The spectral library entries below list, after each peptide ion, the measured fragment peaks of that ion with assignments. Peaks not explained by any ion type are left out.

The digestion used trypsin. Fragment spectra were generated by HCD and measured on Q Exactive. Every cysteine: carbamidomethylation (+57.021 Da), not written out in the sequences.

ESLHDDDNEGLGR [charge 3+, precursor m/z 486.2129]
102.0556 96 a1
110.0719 18 immonium H
175.1196 35 y1
215.1146 14 y2-NH3
232.1409 90 y2
301.1143 64 int NEG
323.1744 20 y6++
345.2257 32 y3
402.2464 100 y4
531.2927 20 y5
564.2424 12 y10++
679.2687 17 b6-H2O
794.2936 23 b7-H2O
812.3073 13 b7
908.3373 15 b8-H2O
926.3484 14 b8
How sure: very strong

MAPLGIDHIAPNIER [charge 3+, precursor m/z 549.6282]
104.0531 45 immonium M
110.0717 67 immonium H
175.0908 73 a2
175.1191 100 y1
203.0856 22 b2
482.2722 22 y13+++
617.8315 58 y11++
628.3422 83 y5
633.3360 43 int PLGIDH
674.3781 26 y12++
699.3792 81 y6
722.9044 50 y13++
812.4645 32 y7
949.5155 25 y8
How sure: very strong

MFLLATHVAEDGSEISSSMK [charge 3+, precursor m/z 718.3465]
102.0553 3 immonium E
104.0534 30 immonium M
110.0719 9 immonium H
120.0812 15 immonium F
129.1025 4 y1-H2O
130.0866 3 y1-NH3
147.1133 9 y1
199.1805 6 int LL-CO
209.1395 3 int HV-CO
227.1759 6 int LL
233.1648 5 int FL-CO
237.1353 5 int HV
239.1143 5 int TH
251.1217 100 a2
261.1604 5 int FL
278.1540 6 y2
279.1167 59 b2
310.1512 9 int ATH
338.1835 5 int THV
365.1871 6 y3
392.2009 17 b3
409.2200 7 int ATHV
423.2355 5 int LATH
452.2177 8 y4
539.2505 23 y5
652.3345 14 y6
738.8362 14 y14++
781.3744 8 y7
789.3622 8 y15++
815.8760 3 y16-H2O++
824.8800 11 y16++
868.4102 5 y8
872.4159 4 y17-H2O++
881.4218 18 y17++
913.4962 3 b8
925.4291 13 y9
928.9584 5 y18-H2O++
937.9647 27 y18++
1011.5004 10 y19++
1040.4601 10 y10
1169.5011 11 y11
1222.5271 3 y12-H2O
1240.5387 33 y12
1339.6053 14 y13
1476.6663 5 y14
How sure: very strong